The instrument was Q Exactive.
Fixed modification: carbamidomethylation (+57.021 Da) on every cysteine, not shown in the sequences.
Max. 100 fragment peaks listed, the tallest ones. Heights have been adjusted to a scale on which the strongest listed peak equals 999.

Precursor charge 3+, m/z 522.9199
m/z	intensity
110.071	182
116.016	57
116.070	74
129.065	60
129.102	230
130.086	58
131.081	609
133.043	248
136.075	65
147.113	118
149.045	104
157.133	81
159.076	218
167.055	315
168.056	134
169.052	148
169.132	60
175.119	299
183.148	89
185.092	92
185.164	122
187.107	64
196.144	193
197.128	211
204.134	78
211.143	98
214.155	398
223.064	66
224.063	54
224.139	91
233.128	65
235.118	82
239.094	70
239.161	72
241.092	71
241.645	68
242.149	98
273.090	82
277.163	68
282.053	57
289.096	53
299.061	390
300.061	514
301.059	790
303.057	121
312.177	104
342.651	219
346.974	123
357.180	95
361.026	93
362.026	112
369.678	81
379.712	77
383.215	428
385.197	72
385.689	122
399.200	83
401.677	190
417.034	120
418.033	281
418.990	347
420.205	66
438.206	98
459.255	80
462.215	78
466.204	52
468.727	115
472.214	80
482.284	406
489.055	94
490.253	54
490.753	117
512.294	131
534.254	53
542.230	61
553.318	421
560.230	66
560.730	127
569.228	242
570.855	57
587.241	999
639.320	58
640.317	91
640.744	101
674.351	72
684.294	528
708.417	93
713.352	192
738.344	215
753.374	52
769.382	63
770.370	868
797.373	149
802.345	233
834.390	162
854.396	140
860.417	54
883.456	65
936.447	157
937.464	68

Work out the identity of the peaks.
y1 (175.12) | y2 (312.18) | y3 (383.22) | y4 (482.28) | y4^2 (241.65) | y5 (553.32) | y5^2 (277.16) | y6 (713.35) | y7 (770.37) | y7^2 (385.69) | y8 (883.46) | y9^2 (490.75) | b4 (472.21) | b5 (587.24) | b6 (684.29) | b6^2 (342.65) | b7 (797.37) | b8 (854.40) | y4-17^2 (233.13) | b5-18 (569.23) | a7 (769.38) | internal AVA (242.15) | internal GCA (289.10) | immonium H (110.07) | immonium C(cam) (133.04)

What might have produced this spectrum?
ERADDPLGCAVAHR
Match confidence: 99%